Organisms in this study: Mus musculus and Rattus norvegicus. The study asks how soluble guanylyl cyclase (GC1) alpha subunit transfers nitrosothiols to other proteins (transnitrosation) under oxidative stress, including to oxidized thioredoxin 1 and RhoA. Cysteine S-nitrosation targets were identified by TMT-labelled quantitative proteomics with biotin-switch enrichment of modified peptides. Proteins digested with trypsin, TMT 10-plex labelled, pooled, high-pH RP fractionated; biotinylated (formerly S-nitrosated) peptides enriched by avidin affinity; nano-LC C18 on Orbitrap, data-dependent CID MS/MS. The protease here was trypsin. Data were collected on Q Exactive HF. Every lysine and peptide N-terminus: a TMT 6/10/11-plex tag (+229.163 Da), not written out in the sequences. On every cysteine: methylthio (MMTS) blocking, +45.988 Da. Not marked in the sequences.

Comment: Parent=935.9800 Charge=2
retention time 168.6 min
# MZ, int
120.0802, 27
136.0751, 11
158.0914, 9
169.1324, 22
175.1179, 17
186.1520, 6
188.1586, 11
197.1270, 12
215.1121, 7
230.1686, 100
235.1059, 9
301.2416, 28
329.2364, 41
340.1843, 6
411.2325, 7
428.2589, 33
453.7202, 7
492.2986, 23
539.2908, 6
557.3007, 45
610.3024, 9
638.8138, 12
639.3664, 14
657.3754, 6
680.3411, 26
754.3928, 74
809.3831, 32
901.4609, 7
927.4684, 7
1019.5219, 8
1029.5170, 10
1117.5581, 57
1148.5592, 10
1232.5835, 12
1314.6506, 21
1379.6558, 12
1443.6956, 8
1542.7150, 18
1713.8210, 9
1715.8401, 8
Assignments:
- imm. F, 120.0802
- imm. Y, 136.0751
- y1-NH3, 158.0914
- internal PV-CO, 169.1324
- y1, 175.1179
- internal PV, 197.1270
- y2-NH3, 215.1121
- cleaved tag, 230.1686
- a1, 301.2416
- b1, 329.2364
- y4-NH3, 411.2325
- y4, 428.2589
- b2, 492.2986
- y5-H2O, 539.2908
- y5, 557.3007
- b3, 639.3664
- b4, 754.3928
- b5, 901.4609
- p-NH3++, 927.4684
- b6, 1029.5170
- y10, 1117.5581
- y11, 1232.5835
- b9, 1314.6506
- y12, 1379.6558
- b10, 1443.6956
- y13, 1542.7150
Sequence: VYFDFQIGDEPVGR, probability 99%
Formula: C84[13C]4H128N19[15N]O25
Theoretical neutral mass: 1869.9464 Da
Explained intensity: 80%
Bond coverage: 9 of 13
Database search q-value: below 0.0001
Species: Rattus norvegicus
Observed mass: 1869.945 Da